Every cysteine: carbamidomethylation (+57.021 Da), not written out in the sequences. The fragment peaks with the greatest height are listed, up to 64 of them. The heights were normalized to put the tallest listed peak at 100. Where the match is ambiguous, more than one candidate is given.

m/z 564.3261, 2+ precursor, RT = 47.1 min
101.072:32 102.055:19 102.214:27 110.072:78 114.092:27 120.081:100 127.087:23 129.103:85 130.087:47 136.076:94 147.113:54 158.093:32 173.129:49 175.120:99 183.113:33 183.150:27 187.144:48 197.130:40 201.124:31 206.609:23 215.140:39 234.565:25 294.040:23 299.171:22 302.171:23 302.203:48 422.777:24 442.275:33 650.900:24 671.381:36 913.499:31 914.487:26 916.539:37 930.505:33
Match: LTLEQTPLGR
Match confidence: 90%
Other contenders: none found
Chemical formula: C49H86N14O16 | Calculated mass: 1126.6346 Da | Mass error: +2.7 ppm | Explained intensity: 29% | Observed mass: 1126.638 Da | Residues whose order the peaks leave open: L1-T2, L3-E4, Q5-T6, P7-G9
Assignments: 175.120: y1 +R, 442.275: y4 +PLG, 671.381: y6 +QT, 913.499: y8 +LE, 215.140: b2 +LT, 158.093: y1-NH3, 197.130: b2-H2O, 187.144: a2, 101.072: imm(Q), 102.055: imm(E)

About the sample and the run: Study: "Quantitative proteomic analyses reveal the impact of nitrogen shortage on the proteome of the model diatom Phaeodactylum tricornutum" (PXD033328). The sample derives from Phaeodactylum tricornutum. Sample conditions: strain: Pt1 CCMP2561; material: cells; time: 7 days. Protease used: trypsin. Setup: Q Exactive HF, HCD.